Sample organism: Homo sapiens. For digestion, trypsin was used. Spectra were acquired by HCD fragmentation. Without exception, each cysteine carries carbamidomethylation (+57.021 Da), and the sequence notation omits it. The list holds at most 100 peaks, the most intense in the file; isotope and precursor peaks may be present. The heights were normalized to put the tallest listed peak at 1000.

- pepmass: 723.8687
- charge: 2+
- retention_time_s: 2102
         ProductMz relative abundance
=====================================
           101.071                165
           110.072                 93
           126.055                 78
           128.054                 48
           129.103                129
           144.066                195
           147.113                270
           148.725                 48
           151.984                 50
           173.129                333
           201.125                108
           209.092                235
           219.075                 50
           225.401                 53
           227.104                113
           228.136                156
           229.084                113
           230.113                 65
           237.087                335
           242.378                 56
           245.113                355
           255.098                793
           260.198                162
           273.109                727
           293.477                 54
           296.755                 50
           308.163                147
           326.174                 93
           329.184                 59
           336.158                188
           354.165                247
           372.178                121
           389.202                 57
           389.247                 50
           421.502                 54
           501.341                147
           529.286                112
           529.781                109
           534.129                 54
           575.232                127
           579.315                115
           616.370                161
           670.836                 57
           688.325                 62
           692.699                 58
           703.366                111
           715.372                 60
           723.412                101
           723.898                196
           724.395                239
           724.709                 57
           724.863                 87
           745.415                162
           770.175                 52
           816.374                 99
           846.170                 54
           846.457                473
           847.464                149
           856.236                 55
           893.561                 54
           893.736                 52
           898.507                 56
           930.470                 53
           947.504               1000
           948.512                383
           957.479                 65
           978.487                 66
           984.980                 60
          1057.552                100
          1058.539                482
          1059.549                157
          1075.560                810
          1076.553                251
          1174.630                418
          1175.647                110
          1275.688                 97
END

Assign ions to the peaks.
* 147.113 = y1
* 260.198 = y2
* 501.341 = y4
* 616.370 = y5
* 745.415 = y6
* 846.457 = y7
* 947.504 = y8
* 1075.560 = y9
* 1174.630 = y10
* 1275.688 = y11
* 273.109 = b2
* 372.178 = b3
* 129.103 = y1-H2O
* 930.470 = y8-NH3
* 1057.552 = y9-H2O
* 1058.539 = y9-NH3
* 529.286 = y9-H2O²⁺
* 529.781 = y9-NH3²⁺
* 579.315 = y10-NH3²⁺
* 255.098 = b2-H2O
* 354.165 = b3-H2O
* 144.066 = a1
* 245.113 = a2
* 715.372 = prec-NH3²⁺
* 173.129 = internal TV-CO
* 201.125 = internal TV
* 228.136 = internal VQ
* 230.113 = internal QT
* 329.184 = internal TVQ
* 101.071 = immonium Q
* 847.464 = y7 isotope
* 948.512 = y8 isotope
* 1059.549 = y9-NH3 isotope

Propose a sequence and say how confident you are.
[Acetyl]-ETVQTTEDQILK, probability 99%

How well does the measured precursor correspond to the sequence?
Theoretical m/z = 723.8698, thus error = -1.5 ppm.